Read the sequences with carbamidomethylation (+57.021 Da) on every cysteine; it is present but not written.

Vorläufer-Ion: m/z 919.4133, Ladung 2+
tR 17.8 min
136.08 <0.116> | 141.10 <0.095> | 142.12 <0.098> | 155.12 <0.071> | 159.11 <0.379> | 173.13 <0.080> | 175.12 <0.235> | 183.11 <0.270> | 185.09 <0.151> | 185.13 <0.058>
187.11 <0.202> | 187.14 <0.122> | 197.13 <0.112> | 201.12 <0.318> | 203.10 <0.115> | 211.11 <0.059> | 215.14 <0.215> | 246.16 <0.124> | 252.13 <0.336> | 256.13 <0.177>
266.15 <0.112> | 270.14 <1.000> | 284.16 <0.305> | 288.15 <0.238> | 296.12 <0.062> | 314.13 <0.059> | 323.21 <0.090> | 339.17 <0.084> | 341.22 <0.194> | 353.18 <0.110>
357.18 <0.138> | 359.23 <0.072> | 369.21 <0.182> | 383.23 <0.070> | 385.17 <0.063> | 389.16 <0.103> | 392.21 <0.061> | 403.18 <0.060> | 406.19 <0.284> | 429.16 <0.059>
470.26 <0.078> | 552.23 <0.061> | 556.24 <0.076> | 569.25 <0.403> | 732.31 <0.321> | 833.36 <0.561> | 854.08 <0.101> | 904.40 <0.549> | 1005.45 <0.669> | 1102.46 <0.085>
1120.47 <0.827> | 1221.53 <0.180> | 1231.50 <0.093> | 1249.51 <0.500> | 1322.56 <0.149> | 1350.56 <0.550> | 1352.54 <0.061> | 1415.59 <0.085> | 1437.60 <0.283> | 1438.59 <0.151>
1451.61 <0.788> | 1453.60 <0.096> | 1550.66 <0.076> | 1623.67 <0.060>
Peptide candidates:
1) LSSVTTEDTATYYCAR | secure, 99%
Molecular formula: C77H120N20O30S | Calculated mass: 1836.8200 Da | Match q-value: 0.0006 | Neutral mass: 1836.812 Da
Peak assignments:
* 175.12 = y1
* 246.16 = y2
* 406.19 = y3
* 569.25 = y4
* 732.31 = y5
* 833.36 = y6
* 904.40 = y7
* 1005.45 = y8
* 1120.47 = y9
* 1249.51 = y10
* 1350.56 = y11
* 1451.61 = y12
* 201.12 = b2
* 288.15 = b3
* 389.16 = y3-NH3
* 552.23 = y4-NH3
* 1102.46 = y9-H2O
* 1231.50 = y10-H2O
* 183.11 = b2-H2O
* 270.14 = b3-H2O
* 369.21 = b4-H2O
* 470.26 = b5-H2O
* 173.13 = a2
* 159.11 = internal SV-CO
* 185.09 = internal TT-H2O
* 187.11 = internal SV
* 203.10 = internal TT
* 136.08 = Imm-Y

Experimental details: Cleaved with trypsin. Acquired on Q Exactive HF with HCD.